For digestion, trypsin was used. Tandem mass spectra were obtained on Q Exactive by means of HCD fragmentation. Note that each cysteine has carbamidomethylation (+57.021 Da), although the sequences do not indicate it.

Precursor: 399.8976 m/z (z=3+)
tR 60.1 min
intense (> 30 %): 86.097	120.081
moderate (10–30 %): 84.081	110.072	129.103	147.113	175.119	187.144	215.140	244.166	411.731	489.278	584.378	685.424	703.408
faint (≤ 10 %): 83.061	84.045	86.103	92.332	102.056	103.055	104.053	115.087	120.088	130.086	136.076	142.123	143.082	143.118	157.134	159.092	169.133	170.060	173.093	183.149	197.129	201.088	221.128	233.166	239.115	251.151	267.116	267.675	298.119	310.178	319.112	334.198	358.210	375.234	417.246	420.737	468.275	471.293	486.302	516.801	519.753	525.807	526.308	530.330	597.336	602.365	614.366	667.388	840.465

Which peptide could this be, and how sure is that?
{"FPLHTINTVR": "99%"}

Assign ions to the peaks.
immonium L/I (86.097), immonium H (110.072), immonium F (120.081), y1 (175.119), TI-CO internal (187.144), TI-H2O internal (197.129), TI internal (215.140), HT internal (239.115), LH internal (251.151), b3 (358.210), y3 (375.234), y7-H2O 2+ (411.731), y7 2+ (420.737), y8-H2O 2+ (468.275), y4 (489.278), y9-H2O 2+ (516.801), y9 2+ (525.807), y9 2+ isotope (526.308), y5 (602.365), y6 (703.408), y7 (840.465)